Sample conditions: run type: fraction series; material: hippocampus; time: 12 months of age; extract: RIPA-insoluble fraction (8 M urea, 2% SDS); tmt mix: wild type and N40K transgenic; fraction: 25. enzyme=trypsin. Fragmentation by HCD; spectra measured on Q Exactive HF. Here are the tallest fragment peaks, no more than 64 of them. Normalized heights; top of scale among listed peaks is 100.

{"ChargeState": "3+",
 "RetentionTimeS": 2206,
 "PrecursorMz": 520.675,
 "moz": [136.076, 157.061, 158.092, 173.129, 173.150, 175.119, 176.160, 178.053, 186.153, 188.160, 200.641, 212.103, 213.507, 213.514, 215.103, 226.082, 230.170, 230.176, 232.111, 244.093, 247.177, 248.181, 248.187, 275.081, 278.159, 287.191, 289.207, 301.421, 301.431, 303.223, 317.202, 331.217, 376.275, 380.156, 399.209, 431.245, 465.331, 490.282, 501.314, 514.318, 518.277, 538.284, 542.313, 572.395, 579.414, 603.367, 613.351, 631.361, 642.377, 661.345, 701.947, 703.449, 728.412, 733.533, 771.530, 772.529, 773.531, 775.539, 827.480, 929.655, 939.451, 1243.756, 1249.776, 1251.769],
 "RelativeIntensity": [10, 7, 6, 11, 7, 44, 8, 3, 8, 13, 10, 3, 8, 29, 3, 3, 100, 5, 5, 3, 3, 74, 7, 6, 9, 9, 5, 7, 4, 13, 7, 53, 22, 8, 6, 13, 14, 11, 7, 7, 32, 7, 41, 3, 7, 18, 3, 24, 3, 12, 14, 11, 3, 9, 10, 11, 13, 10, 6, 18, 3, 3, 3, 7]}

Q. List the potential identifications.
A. {"[TMT6plex]-SNSLPVK[TMT6plex]K[TMT6plex]": "confident, 99%"}

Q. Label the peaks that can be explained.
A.
230.170 → intact tag
289.207 → a1
317.202 → b1
376.275 → y1
431.245 → b2
465.331 → y4++
490.282 → a3
518.277 → b3
603.367 → a4
613.351 → b4-H2O
631.361 → b4
728.412 → b5
733.533 → y2
827.480 → b6
929.655 → y4

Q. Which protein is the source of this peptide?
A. Calmin (Clmn, Q8C5W0), residues 417 to 424.

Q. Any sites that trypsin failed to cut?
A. 1, located after K7.

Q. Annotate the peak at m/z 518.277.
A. The ion observed at m/z 518.277 is b3. It represents the first 3 residues (SNS), charge 1+.